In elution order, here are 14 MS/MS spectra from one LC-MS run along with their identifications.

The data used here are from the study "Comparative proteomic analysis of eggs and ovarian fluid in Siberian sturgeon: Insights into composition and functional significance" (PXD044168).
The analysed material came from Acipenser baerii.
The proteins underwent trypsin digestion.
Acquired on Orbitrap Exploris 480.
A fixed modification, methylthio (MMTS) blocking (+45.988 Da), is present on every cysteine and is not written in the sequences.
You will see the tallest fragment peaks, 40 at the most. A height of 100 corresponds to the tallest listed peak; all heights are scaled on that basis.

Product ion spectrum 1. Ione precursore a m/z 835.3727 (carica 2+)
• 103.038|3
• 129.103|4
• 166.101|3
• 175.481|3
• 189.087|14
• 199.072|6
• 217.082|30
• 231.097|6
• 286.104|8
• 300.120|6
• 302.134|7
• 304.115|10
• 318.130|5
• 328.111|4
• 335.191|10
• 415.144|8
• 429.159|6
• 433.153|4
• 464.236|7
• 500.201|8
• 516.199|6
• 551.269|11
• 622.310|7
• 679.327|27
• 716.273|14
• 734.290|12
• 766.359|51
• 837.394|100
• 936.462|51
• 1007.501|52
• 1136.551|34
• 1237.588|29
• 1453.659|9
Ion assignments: y3 (335.191), y4 (464.236), y5 (551.269), y6 (622.310), y7 (679.327), y8 (766.359), y9 (837.394), y10 (936.462), y11 (1007.501), y12 (1136.551), y13 (1237.588), y15 (1453.659), b2 (217.082), b3 (304.115), b4 (433.153), b7 (734.290), y1-H2O (129.103), b2-H2O (199.072), b3-H2O (286.104), b4-H2O (415.144), b5-H2O (516.199), b7-H2O (716.273), a2 (189.087), int ET (231.097), int SET-H2O (300.120), int TEA (302.134), int SET (318.130)
Possible peptides: {"SESETEAVASGASESTK": 0.99}
PTMs: none | Chemical formula: C65H108N18O33 | Precursor error: -1.1 ppm | Share of listed intensity explained: 95% | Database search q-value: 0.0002 | Residues whose order the peaks leave open: S1-E2, S15-K17

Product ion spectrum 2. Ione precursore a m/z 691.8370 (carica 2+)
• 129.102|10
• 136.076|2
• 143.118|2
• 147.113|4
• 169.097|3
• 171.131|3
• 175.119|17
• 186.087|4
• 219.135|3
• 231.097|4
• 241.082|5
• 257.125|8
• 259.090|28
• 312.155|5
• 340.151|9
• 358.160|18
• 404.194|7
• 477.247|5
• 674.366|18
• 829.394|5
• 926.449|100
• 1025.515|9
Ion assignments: y1 (175.119), y7 (829.394), y8 (926.449), y9 (1025.515), b2 (259.090), b3 (358.160), b2-H2O (241.082), b3-H2O (340.151), a2 (231.097), int PA (169.097), immonium Y (136.076)
Possible peptides: {"EEVVPAAPHYDR": 0.90}
PTMs: none | Chemical formula: C61H91N17O20 | Precursor error: -2.3 ppm | Share of listed intensity explained: 74% | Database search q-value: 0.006 | Residues whose order the peaks leave open: A6-D11

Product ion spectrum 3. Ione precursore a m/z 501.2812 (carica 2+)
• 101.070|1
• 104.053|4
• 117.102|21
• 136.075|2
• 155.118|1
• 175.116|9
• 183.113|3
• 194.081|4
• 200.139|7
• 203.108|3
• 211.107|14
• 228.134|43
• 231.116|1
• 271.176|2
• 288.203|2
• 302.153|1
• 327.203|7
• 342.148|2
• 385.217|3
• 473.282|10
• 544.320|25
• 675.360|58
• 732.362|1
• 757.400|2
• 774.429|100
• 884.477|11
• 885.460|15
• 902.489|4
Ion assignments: y1 (175.116), y2 (288.203), y4 (473.282), y5 (544.320), y6 (675.360), y7 (774.429), y8 (902.489), b2 (228.134), b3 (327.203), y2-NH3 (271.176), y3-NH3 (385.217), y7-NH3 (757.400), y8-NH3 (885.460), b2-NH3 (211.107), a2 (200.139), int VM (231.116), int VMA (302.153), immonium Q (101.070), immonium M (104.053)
Possible peptides: {"VQVMAANLR": 0.99}
PTMs: none | Chemical formula: C42H76N14O12S | Precursor error: -0.9 ppm | Share of listed intensity explained: 86% | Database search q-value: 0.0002 | Residues whose order the peaks leave open: A6-N7

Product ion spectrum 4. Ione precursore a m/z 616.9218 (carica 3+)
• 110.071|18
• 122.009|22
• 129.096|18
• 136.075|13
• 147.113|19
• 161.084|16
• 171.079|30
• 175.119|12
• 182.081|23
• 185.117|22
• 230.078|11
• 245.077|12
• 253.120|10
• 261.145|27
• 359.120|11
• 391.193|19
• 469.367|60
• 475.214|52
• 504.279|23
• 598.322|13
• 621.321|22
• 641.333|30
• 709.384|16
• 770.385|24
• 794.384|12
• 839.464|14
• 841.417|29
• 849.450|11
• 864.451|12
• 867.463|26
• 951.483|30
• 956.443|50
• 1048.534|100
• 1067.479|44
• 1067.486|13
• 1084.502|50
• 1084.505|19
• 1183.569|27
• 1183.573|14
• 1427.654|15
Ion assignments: y1 (175.119), y3 (391.193), y4 (504.279), y5 (641.333), y6 (770.385), y7 (841.417), y8 (956.443), y9 (1084.502), y10 (1183.569), y9-NH3 (1067.479), int NDE (359.120), immonium H (110.071)
Possible peptides: {"TGCNDEVQDAEHIESR": 0.99}
PTMs: only the fixed ones | Chemical formula: C71H113N23O31S2 | Precursor error: +1.2 ppm | Share of listed intensity explained: 34% | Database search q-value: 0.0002 | Residues whose order the peaks leave open: T1-E6, E14-S15

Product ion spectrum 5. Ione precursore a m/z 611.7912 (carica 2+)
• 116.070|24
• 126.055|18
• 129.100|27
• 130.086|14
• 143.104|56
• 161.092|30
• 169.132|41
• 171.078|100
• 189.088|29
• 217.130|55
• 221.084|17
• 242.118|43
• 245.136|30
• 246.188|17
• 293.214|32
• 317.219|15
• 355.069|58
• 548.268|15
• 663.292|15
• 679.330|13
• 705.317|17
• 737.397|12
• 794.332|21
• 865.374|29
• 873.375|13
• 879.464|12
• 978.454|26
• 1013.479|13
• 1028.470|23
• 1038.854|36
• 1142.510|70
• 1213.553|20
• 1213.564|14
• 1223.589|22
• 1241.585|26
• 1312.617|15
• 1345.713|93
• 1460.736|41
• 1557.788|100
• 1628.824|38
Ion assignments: y5 (548.268), y6 (663.292), y7 (794.332), y8 (865.374), y9 (978.454), b2 (245.136), y1-NH3 (130.086)
Possible peptides: {"LMLAMDGTENK": 0.90}
PTMs: none | Chemical formula: C50H87N13O18S2 | Precursor error: -4.5 ppm | Share of listed intensity explained: 12% | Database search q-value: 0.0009 | Residues whose order the peaks leave open: L1-M2, G7-K11

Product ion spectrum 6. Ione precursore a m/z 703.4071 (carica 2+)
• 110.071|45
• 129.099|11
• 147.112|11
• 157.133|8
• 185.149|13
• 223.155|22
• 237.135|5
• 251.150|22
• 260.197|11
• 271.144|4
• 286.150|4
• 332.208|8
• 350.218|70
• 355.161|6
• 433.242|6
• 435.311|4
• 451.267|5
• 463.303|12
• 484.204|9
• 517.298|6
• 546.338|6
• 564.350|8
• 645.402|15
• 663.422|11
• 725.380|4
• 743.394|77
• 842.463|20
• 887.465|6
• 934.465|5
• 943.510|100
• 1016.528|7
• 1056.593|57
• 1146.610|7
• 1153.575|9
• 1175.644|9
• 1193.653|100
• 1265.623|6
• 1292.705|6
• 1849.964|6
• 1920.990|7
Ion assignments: y1 (147.112), y2 (260.197), y4 (517.298), y6 (743.394), y7 (842.463), y8 (943.510), y9 (1056.593), y10 (1193.653), b3 (350.218), b4 (463.303), b5 (564.350), b6 (663.422), b10 (1146.610), y6-H2O (725.380), y10-H2O (1175.644), b5-H2O (546.338), b6-H2O (645.402), a4 (435.311), int HI-CO (223.155), int VH (237.135), int HI (251.150), int PEQ (355.161), int VHIT (451.267), int PEQE (484.204), immonium H (110.071)
Possible peptides: {"LVHITVPEQELK": 0.99}
PTMs: none | Chemical formula: C64H108N16O19 | Precursor error: +1.4 ppm | Share of listed intensity explained: 86% | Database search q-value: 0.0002 | Residues whose order the peaks leave open: L1-V2, P7-E8, Q9-E10

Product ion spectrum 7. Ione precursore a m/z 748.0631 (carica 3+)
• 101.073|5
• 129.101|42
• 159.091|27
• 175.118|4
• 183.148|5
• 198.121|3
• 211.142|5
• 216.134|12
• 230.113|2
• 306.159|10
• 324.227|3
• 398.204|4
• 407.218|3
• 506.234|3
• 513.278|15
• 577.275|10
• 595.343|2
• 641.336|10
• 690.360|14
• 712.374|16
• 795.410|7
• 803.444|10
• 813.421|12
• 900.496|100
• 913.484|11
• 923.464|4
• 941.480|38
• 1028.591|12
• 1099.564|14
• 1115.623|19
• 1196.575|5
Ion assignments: y1 (175.118), y2 (306.159), y4 (506.234), y5 (577.275), y6 (690.360), y7 (803.444), y8 (900.496), y9 (1028.591), y10 (1115.623), b4 (513.278), b6 (641.336), b7 (712.374), b8 (813.421), b8 2+ (407.218), b9 (941.480), b8-H2O (795.410), b9-H2O (923.464), b11-H2O (1196.575), a9 (913.484), int PL-CO (183.148), int SK-H2O (198.121), int PL (211.142), int SK (216.134), int TQ (230.113), int PLL (324.227), int PLLAAE (595.343), immonium W (159.091)
Possible peptides: {"RLQDGAATQWSKPLLAAEMR": 0.99}
PTMs: none | Chemical formula: C97H160N30O29S | Precursor error: -0.6 ppm | Share of listed intensity explained: 85% | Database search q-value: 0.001 | Residues whose order the peaks leave open: R1-D4, G5-A6, A17-E18

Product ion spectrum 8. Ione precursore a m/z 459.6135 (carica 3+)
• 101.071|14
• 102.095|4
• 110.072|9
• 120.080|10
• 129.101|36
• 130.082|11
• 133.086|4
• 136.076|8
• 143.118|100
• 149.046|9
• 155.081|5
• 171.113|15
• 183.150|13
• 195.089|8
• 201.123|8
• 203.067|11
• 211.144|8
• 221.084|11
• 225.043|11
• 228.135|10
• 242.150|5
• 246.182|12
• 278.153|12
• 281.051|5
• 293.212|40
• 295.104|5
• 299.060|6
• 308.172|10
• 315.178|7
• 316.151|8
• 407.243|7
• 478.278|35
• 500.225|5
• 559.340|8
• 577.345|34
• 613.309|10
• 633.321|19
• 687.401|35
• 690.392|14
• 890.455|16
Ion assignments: y2 (246.182), y5 (559.340), y7 (687.401), b2 (195.089), b3 (308.172), b4 (407.243), b5 (478.278), b6 (577.345), y1-H2O (129.101), int GAV (228.135), int IGA (242.150), immonium H (110.072)
Possible peptides: {"GHIVAVIGAVVDVK": 0.99}
PTMs: none | Chemical formula: C63H109N17O17 | Precursor error: -0.0 ppm | Share of listed intensity explained: 35% | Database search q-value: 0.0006 | Residues whose order the peaks leave open: G1-H2, G8-A9, V10-D12, V13-K14

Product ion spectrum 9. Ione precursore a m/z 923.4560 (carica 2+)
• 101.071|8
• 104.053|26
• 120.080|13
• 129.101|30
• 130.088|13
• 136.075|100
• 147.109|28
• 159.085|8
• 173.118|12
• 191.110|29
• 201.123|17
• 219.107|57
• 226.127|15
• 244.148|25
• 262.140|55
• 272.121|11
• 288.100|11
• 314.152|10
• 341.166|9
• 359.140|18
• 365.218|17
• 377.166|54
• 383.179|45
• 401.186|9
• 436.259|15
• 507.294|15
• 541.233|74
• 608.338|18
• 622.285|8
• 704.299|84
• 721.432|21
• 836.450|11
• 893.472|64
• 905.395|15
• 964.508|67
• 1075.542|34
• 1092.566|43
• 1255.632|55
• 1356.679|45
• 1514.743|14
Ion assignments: y3 (365.218), y4 (436.259), y5 (507.294), y6 (608.338), y8 (836.450), y9 (893.472), y10 (964.508), y11 (1092.566), y12 (1255.632), y13 (1356.679), y15 (1514.743), b2 (201.123), y1-H2O (129.101), y1-NH3 (130.088), y11-NH3 (1075.542), b3-H2O (314.152), b4-H2O (401.186), immonium Q (101.071), immonium M (104.053), immonium F (120.080), immonium Y (136.075)
Possible peptides: {"ISMSATYQAGDLTAAFAK": 0.99}
PTMs: none | Chemical formula: C81H128N20O27S | Precursor error: -0.2 ppm | Share of listed intensity explained: 52% | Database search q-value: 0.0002 | Residues whose order the peaks leave open: I1-S2, S4-A5, D11-L12, F16-K18

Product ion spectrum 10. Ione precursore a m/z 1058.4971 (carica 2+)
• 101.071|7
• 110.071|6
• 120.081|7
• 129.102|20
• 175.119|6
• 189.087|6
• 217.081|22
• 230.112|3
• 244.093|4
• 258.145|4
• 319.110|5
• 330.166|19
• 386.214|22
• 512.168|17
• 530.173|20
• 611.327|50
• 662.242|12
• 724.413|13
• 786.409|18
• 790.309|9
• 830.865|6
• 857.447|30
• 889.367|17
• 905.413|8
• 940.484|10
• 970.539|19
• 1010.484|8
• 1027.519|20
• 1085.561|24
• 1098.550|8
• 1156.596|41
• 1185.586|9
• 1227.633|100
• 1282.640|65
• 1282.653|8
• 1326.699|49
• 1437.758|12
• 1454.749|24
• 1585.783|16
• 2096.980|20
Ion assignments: y7 (786.409), y8 (857.447), y9 (970.539), y10 (1085.561), y11 (1156.596), y12 (1227.633), y13 (1326.699), y14 (1454.749), y15 (1585.783), b6 (662.242), b7 (790.309), b8 (889.367), y1-H2O (129.102), y2-NH3 (258.145), y14-NH3 (1437.758), int TS (189.087), int DT (217.081), int DQ (244.093), immonium Q (101.071), immonium H (110.071)
Possible peptides: {"ADQDTMQVAADIATSSHVQK": 0.90}
PTMs: none | Chemical formula: C86H142N26O34S | Precursor error: -5.0 ppm | Share of listed intensity explained: 58% | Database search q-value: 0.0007 | Residues whose order the peaks leave open: A1-T5, T14-K20

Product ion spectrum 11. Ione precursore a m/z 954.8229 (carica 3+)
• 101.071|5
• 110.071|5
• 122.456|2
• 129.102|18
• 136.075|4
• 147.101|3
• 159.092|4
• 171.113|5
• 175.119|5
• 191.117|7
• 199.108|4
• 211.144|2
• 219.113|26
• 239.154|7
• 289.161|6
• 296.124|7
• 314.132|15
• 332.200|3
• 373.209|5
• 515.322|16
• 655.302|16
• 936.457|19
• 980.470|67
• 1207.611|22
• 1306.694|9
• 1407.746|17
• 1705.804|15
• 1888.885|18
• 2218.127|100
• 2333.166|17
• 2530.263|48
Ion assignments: y1 (175.119), y5 (655.302), y8 (980.470), y10 (1207.611), y11 (1306.694), y12 (1407.746), y20 (2218.127), y21 (2333.166), b2 (219.113), b3 (332.200), a2 (191.117), int GL (171.113), int PT (199.108), int IP (211.144), int PTD-H2O (296.124), int PTD (314.132), immonium Y (136.075)
Possible peptides: {"FAIPTDPNSNEGLVTVVKPIDYETSR": 0.90}
PTMs: none | Chemical formula: C127H200N32O43 | Precursor error: +0.8 ppm | Share of listed intensity explained: 66% | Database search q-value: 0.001 | Residues whose order the peaks leave open: F1-A2, P4-T5, P7-V14, V17-K18, P19-D21, Y22-S25

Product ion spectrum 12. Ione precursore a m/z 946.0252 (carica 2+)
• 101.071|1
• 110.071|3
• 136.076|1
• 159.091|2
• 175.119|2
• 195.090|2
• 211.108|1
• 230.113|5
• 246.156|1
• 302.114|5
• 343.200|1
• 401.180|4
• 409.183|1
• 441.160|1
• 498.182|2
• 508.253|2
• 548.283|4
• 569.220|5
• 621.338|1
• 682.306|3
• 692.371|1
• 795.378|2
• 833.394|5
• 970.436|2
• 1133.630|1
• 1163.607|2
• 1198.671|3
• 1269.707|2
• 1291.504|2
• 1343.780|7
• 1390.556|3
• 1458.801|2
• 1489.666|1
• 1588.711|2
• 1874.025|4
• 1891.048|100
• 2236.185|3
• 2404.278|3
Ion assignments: y1 (175.119), y9 (1133.630), y11 (1343.780), y12 (1458.801), b4 (548.283), b9 (1163.607), prec (1891.048), immonium Q (101.071), immonium Y (136.076)
Possible peptides: {"YLRDPLYLEVQVLNR": 0.90}
PTMs: none | Chemical formula: C87H139N23O24 | Precursor error: -0.3 ppm | Share of listed intensity explained: 62% | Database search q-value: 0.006 | Residues whose order the peaks leave open: Y1-R3, P5-L6, Y7-E9, V10-N14

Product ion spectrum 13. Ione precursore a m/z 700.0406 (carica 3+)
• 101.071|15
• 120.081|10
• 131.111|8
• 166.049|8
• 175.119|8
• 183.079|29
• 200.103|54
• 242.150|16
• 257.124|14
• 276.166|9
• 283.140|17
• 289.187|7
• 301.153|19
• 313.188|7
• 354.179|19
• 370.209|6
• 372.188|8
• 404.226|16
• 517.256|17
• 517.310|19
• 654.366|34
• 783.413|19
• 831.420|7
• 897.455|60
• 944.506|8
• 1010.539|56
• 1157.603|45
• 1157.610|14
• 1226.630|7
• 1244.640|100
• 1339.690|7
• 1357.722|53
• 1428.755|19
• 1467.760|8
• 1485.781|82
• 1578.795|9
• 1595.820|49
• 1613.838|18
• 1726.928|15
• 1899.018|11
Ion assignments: y1 (175.119), y2 (276.166), y3 (404.226), y4 (517.310), y5 (654.366), y6 (783.413), y7 (897.455), y8 (1010.539), y9 (1157.603), y10 (1244.640), y11 (1357.722), y12 (1428.755), y13 (1485.781), y14 (1613.838), y15 (1726.928), y17 (1899.018), b2 (200.103), b3 (301.153), b4 (372.188), y10-H2O (1226.630), y13-H2O (1467.760), y14-H2O (1595.820), b2-NH3 (183.079), b3-H2O (283.140), b4-H2O (354.179), int LQ (242.150), int QGA (257.124), int ALQ (313.188), int ALQG (370.209), immonium Q (101.071), immonium F (120.081)
Possible peptides: {"AQTALQGALSFLNEHLQTR": 0.99}
PTMs: none | Chemical formula: C91H148N28O29 | Precursor error: +1.6 ppm | Share of listed intensity explained: 91% | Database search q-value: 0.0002 | Residues whose order the peaks leave open: A1-Q2

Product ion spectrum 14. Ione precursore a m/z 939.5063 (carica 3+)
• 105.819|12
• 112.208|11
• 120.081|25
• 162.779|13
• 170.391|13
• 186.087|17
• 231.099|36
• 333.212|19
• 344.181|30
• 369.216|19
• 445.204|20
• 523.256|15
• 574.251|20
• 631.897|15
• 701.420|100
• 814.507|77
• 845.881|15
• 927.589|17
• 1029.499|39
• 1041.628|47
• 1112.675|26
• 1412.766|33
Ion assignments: y3 (333.212), y7 (701.420), y8 (814.507), y9 (927.589), y10 (1041.628), y11 (1112.675), y14 (1412.766), b2 (231.099), b3 (344.181), int AN (186.087), int PTAV (369.216), immonium F (120.081)
Possible peptides: {"TELM[Oxidation]AGAAANVFVINDAANILPTAVVSK": 0.90}
PTMs: oxidation on M4 | Chemical formula: C124H206N32O40S | Precursor error: +6.4 ppm | Share of listed intensity explained: 72% | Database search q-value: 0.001 | Residues whose order the peaks leave open: T1-E2, M4-I14, N15-A17, P22-V25, V26-K28